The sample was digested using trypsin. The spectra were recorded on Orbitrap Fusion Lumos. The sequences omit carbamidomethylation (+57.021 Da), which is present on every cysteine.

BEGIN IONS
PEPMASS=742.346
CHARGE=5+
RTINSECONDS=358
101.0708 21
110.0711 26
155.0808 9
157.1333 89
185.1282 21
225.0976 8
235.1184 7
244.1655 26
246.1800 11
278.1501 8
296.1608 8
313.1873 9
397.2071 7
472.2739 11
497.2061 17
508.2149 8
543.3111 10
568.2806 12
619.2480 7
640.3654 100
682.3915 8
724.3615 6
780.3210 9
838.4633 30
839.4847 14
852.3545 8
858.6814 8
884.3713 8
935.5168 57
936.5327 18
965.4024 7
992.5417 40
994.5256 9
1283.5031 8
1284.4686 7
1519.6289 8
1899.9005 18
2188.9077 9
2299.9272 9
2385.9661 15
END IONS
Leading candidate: ALQADSPHSSSGMSEVHSPGEHSGQSQGPPTPPTTPK, strong, 90%
Modifications: none
Monoisotopic mass: 3706.6918 Da
Cleavages seen: 9 of 36
Precursor neutral mass: 3706.694 Da
Fragment ions: 101.0708 immonium Q, 110.0711 immonium H, 155.0808 internal-PG, 157.1333 a2, 185.1282 b2, 225.0976 internal-HS, 235.1184 internal-PH, 244.1655 y2, 296.1608 b3-NH3, 313.1873 b3, 397.2071 internal-TPPT, 508.2149 internal-PGEHS, 543.3111 y5, 568.2806 b6-H2O, 640.3654 y6, 838.4633 y8, 935.5168 y9, 992.5417 y10, 1899.9005 y19